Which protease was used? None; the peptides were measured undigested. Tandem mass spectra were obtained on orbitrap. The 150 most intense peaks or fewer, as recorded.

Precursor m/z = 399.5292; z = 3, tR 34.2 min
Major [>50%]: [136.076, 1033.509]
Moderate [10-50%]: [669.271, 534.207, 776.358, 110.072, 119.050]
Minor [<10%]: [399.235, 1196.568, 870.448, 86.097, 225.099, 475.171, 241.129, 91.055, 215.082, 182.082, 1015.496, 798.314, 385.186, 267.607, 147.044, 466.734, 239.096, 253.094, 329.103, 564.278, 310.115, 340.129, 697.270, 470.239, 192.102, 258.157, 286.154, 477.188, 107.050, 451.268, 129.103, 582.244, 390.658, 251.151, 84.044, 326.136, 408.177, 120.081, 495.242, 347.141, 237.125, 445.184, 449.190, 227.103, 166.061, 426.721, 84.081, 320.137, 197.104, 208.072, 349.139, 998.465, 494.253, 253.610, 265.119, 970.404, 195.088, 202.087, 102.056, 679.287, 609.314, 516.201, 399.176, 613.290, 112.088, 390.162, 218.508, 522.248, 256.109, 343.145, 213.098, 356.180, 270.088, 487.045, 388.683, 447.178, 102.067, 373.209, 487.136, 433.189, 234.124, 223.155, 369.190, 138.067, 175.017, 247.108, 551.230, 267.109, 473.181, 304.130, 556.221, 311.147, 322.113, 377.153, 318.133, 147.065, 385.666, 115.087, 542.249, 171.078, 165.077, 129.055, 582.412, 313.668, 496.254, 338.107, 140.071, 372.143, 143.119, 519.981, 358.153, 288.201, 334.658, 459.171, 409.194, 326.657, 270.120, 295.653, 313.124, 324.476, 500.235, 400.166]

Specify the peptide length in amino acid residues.
It contains 9 residues.

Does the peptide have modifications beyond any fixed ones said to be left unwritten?
Modifications to report: none.

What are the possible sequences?
1) YTRPDRPEY [99%]

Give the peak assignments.
- 84.04: imm E-H2O
- 102.06: imm E
- 112.09: imm R-NH3
- 136.08: imm Y
- 182.08: y1
- 227.10: internal PE
- 237.13: a2
- 247.11: b2-H2O
- 258.16: internal TR
- 265.12: b2
- 369.19: internal RPD
- 388.68: y6(2+)
- 390.16: y3-H2O
- 408.18: y3
- 466.73: y7(2+)
- 470.24: internal TRPD
- 564.28: y4
- 776.36: y6
- 998.47: b8-NH3
- 1015.50: b8
- 1033.51: y8
- 1196.57: p

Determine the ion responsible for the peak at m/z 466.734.
The signal at m/z 466.734 is annotated y7(2+): the last 7 residues (RPDRPEY), charge 2+.